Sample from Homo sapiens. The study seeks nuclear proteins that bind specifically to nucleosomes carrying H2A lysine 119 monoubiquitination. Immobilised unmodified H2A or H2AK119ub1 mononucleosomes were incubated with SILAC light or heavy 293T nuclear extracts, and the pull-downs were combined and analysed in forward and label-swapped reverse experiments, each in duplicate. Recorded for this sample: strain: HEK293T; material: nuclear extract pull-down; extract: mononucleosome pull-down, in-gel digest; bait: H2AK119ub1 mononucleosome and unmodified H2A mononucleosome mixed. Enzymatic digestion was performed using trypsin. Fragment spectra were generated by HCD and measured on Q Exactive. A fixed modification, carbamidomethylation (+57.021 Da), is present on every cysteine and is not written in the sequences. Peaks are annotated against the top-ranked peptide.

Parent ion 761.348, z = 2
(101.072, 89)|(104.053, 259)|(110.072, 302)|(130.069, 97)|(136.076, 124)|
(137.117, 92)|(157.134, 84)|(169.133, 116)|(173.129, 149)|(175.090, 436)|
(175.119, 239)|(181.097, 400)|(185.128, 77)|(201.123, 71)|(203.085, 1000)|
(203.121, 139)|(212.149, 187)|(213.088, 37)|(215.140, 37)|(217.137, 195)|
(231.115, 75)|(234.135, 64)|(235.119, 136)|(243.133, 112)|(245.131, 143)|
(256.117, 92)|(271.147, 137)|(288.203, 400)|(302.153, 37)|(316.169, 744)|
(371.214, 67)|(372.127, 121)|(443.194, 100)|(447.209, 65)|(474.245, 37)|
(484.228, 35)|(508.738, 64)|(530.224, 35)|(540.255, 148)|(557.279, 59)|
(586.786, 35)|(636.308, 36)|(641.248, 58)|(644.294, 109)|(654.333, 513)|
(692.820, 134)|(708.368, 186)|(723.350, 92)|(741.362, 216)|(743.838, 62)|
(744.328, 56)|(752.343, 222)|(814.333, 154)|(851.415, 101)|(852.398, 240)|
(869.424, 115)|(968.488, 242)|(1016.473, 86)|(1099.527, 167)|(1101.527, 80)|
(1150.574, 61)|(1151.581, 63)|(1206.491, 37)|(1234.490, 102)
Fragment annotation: 175.119: y1, 288.203: y2, 708.368: y6, 1150.574: y10, 644.294: y11++, 692.820: y12++, 235.119: b2, 372.127: b3, 814.333: b7, 1234.490: b11, 752.343: prec-H2O++, 110.072: immonium H, 1151.581: y10 13C
Sequences that fit:
#1 HPDVEVDGFSELR with a sodium ion in place of a proton (+21.982 Da) (unlocalised) (0.90)
Measured neutral mass: 1520.681 Da